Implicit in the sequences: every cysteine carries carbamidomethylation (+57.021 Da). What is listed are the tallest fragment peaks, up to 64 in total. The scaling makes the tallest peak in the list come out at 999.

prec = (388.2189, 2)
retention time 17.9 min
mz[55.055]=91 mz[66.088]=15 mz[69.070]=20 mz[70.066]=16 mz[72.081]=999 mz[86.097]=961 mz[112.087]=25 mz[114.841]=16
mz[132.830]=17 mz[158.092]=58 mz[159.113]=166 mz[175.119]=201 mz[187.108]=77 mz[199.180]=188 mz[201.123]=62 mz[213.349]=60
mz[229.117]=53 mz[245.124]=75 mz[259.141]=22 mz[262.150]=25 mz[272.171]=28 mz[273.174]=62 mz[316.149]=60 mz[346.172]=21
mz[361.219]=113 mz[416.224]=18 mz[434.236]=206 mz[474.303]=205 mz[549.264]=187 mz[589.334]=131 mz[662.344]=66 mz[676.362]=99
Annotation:
175.12,y1
262.15,y2
361.22,y3
474.30,y4
589.33,y5
676.36,y6
187.11,b2
158.09,y1-NH3
245.12,y2-NH3
159.11,a2
201.12,int DI-CO
229.12,int DI
316.15,int SDI
72.08,imm(V)
86.10,imm(L/I)
112.09,imm(R-NH3)
Candidate sequences:
1) VSDIVSR	99%
Modified residues: none; Elemental formula: C32H58N10O12; Theoretical neutral mass: 774.4236 Da; Precursor mass error: -0.4 ppm; Neutral mass: 774.423 Da; Stretches of unproven order: none

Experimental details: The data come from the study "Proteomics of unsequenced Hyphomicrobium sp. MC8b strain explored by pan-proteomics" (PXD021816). The sample was obtained from Hyphomicrobium sp. MC8b. Recorded for this sample: strain: MC8b; material: cells; medium: mineral minimal medium; time: exponential phase; genome: PRJEB40967. Peptides were generated by digestion with trypsin. MS instrument: Q Exactive HF.